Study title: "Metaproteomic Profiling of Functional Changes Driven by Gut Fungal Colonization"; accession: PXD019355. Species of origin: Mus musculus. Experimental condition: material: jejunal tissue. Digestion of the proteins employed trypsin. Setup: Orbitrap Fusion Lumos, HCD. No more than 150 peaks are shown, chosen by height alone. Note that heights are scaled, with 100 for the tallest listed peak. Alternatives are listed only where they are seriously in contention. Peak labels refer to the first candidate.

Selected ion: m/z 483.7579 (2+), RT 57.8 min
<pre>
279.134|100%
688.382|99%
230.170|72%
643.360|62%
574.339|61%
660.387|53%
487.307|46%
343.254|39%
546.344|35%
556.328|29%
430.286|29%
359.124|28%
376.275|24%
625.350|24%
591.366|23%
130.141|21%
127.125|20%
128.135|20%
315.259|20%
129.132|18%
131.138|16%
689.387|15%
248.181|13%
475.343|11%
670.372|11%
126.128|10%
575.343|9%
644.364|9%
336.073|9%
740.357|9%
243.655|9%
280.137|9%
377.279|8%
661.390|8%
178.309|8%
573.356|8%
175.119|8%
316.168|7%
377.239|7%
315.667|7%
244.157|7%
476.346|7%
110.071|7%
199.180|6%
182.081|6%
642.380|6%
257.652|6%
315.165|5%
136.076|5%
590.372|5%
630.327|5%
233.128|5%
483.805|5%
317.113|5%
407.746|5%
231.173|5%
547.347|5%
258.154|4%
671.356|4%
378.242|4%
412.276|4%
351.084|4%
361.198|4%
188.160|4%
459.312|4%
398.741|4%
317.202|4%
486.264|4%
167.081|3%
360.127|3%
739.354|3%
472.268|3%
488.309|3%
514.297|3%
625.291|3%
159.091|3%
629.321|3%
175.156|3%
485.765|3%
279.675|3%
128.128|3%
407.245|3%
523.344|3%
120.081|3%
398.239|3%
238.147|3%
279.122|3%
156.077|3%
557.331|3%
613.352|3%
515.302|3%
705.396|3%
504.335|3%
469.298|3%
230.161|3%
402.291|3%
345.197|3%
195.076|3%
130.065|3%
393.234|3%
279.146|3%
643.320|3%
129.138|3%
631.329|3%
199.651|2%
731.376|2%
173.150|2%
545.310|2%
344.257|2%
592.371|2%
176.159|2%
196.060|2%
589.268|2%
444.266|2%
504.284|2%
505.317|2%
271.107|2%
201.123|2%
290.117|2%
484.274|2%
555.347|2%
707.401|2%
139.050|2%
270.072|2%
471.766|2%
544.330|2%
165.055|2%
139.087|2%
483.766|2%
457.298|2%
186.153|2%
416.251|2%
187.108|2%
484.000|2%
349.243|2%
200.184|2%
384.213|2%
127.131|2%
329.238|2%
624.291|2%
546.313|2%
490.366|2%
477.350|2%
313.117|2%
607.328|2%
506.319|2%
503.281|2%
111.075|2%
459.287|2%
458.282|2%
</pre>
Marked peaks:
y1 +Y 182.081
y2 +P 279.134
b1 +(tmt)-L 343.254
b2 +S 430.286
b3 +G 487.307
b4 +S 574.339
b5 +N 688.382
b2-18 412.276
b3-18 469.298
b4-18 556.328
b5-18 670.372
b5-17 671.356
a1 315.259
a2 402.291
a3 459.312
a4 546.344
a5 660.387
immonium Y 136.076
tag ion 230.170
reporter ion 126.128
reporter ion 127.125
reporter ion 127.131
reporter ion 128.128
reporter ion 128.135
reporter ion 129.132
reporter ion 129.138
reporter ion 130.141
reporter ion 131.138
tag ion isotope 231.173
y2 isotope 280.137
b1 isotope 344.257
b3 isotope 488.309
a4 isotope 547.347
b4-18 isotope 557.331
b4 isotope 575.343
a5 isotope 661.390
b5 isotope 689.387
Candidates, best first:
  (tmt)-LSGSNPY (0.98)
Modified residues: a TMT 6/10/11-plex tag on the N-terminus
Theoretical neutral mass: 965.5021 Da
Mass error: -0.9 ppm
Source protein: Alpha-actinin-4 (Actn4, P57780)
Location: 606-612
Specificity: one end was not made by the enzyme
Order not shown by the fragments: none